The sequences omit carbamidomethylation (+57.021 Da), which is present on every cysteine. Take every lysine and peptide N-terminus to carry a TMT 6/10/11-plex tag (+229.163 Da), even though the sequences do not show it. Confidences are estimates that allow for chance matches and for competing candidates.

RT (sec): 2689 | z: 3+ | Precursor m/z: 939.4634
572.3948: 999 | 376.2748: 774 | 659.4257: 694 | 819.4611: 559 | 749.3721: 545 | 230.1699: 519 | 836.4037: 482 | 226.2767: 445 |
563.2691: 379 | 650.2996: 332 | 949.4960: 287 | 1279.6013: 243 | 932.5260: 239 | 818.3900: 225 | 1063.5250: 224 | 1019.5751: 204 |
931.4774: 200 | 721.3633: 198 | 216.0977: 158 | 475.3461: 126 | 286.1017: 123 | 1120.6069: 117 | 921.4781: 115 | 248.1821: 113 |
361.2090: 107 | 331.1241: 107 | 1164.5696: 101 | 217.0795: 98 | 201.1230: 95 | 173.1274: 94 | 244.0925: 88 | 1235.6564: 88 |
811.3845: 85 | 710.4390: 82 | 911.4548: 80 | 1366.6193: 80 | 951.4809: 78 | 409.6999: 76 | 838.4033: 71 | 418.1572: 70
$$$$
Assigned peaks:
int. SL-CO: 173.13
int. SL: 201.12
int. NT: 216.10
int. TD: 217.08
tag ion: 230.17
int. QD: 244.09
int. NTD: 331.12
b1+: 361.21
y1+: 376.27
int. NTDS: 418.16
y2+: 475.35
b3+: 563.27
y3+: 572.39
b4+: 650.30
y4+: 659.43
b5+: 749.37
b6-H2O+: 818.39
y5+: 819.46
b6+: 836.40
b7-H2O+: 931.48
y6+: 932.53
b7+: 949.50
y7+: 1019.58
b8+: 1063.53
y8+: 1120.61
b9+: 1164.57
y9+: 1235.66
b10+: 1279.60
b11+: 1366.62
Top hit: MSDSVSLNTDSSQDTSLCSPVK
Posterior probability: 0.99
Calculated monoisotopic mass: 2815.3621 Da; Mass error: +2.2 ppm; Explained intensity: 85%; Bonds covered: 19 of 21; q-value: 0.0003; From protein: Erbin (ERBIN, Q96RT1); Protein's organism: Homo sapiens; Observed mass: 2815.368 Da; Order not shown by the fragments: S2-D3, S12-Q13

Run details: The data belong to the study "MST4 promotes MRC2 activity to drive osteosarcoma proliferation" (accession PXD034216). The sample material stems from Homo sapiens. Protease for the digest: trypsin. Fragment spectra were generated by HCD and measured on Orbitrap Fusion.